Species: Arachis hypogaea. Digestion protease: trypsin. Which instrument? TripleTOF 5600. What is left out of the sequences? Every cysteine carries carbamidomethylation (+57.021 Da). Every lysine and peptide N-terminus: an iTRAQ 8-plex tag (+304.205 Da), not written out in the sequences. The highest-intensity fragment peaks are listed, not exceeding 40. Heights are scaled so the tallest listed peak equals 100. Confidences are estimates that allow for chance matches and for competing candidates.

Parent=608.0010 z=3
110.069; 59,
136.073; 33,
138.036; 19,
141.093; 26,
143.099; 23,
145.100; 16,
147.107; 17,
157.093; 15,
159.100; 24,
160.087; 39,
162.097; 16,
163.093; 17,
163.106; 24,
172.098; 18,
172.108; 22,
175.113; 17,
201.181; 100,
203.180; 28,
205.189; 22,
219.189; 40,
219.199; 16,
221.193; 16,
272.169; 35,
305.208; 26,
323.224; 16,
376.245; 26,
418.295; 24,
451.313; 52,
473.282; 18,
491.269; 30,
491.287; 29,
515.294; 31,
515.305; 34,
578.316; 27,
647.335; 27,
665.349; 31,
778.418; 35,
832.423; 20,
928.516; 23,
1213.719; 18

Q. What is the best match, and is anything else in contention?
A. AN(+0.98)SSLVLTTDSRPR
Confidence: 98%
Runners-up: nothing close

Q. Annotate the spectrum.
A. 272.169 y2; 515.305 y4; 832.423 y7; 376.245 b1; 491.269 b2; 578.316 b3; 665.349 b4; 778.418 b5; 647.335 b4-18; 305.208 tag ion